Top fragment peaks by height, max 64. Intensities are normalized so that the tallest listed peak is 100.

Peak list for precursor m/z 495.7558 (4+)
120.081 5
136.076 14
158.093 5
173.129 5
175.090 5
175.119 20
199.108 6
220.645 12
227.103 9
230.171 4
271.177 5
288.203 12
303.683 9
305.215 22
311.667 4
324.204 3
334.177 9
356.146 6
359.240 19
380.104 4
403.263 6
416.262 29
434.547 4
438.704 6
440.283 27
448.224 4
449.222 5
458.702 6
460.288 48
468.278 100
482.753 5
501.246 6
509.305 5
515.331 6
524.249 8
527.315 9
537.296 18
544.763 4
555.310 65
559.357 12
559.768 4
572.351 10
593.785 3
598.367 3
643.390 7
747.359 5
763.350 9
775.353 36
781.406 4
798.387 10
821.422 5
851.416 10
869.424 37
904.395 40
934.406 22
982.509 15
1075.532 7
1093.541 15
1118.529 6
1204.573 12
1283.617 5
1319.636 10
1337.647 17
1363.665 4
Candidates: {"(+304.21)-YSPEEIAMATVTALR with an aluminium ion in place of three protons (+23.958 Da); the site is not settled": "90%"}
Taxon: Python bivittatus
Observed mass: 1978.994 Da
Peak identities:
  175.119 y1
  288.203 y2
  359.240 y3
  460.288 y4
  559.357 y5
  468.278 b1
  555.310 b2
  781.406 b4
  934.406 b5
  1118.529 b7
  158.093 y1-17
  271.177 y2-17
  537.296 b2-18
  440.283 a1
  527.315 a2
  199.108 PE-28 internal
  227.103 PE internal
  380.104 PEE(+23.96) internal
  136.076 imm(Y)
  305.215 tag ion

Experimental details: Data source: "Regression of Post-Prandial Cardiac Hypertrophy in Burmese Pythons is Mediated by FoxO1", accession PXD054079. The sample was sourced from Python bivittatus. Sample conditions: material: heart ventricle tissue; mixed: pooled feeding timepoints (TMT multiplex). The digest was prepared with trypsin. Instrument of acquisition: Q Exactive HF-X. Charge deconvolution was applied to those fragments whose charge was readable.